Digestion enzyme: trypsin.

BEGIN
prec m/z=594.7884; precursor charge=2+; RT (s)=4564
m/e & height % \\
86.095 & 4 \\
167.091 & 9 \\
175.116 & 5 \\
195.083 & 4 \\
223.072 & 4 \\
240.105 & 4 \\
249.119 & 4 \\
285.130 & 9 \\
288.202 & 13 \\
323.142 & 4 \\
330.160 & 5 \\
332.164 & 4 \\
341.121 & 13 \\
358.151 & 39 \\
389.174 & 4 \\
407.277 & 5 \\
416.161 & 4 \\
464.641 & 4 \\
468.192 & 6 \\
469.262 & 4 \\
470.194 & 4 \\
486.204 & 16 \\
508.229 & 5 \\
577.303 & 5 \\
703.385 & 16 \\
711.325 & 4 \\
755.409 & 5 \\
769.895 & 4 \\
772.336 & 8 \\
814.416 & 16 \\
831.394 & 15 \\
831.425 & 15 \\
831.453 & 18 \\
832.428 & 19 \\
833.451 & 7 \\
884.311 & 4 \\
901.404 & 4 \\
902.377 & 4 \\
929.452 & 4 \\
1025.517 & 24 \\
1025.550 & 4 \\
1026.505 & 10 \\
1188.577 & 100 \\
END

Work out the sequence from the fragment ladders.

Precursor: m/z 594.7884; charge: 2+; neutral mass: 1187.562 Da.

For the y series, read from the C-terminus and start from water plus a proton (19.018):
y1 175.116: +156.098 = R
y2 288.202: +113.086 = L/I
y ion 703.385: +415.183 = an unresolved gap
y ion 831.425: +128.040 = Q
y ion 1025.517: +194.092 = H(+57.02)
The gap from the last y ion to the whole peptide (MH+) is 163.05, which corresponds to Y

In the b series, reading runs from the N-terminus and begins at a proton (1.007):
b ion 358.151: +357.144 = an unresolved gap
b ion 486.204: +128.053 = Q
b ion 772.336: +286.132 = an unresolved gap
Final b -> MH+ less water: 398.22 = an unresolved gap

Given the precursor mass, the b ion at 772.336 and the y ion at 288.202 break bonds that are 129.04 apart: E

That gives YH(cam)Q[286.132 Da]ELR; these steps do not settle the rest. L stands for leucine or isoleucine, which have the same mass.

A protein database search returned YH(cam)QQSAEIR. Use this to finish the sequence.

QSA weighs 286.128, for the gap of 286.132.
Whole peptide: calculated 1187.568 Da, measured 1187.562.

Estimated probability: 85%
Competing matches: (cam)-YHQQSAEIR (5%)
Peak labels for the leading candidate: 175.116 y1+; 288.202 y2+; 703.385 y6+; 831.425 y7+; 1025.517 y8+; 358.151 b2+; 486.204 b3+; 772.336 b6+; 814.416 y7-NH3+; 468.192 b3-H2O+; 330.160 a2+; 1188.577 precursor+; 86.095 imm L/I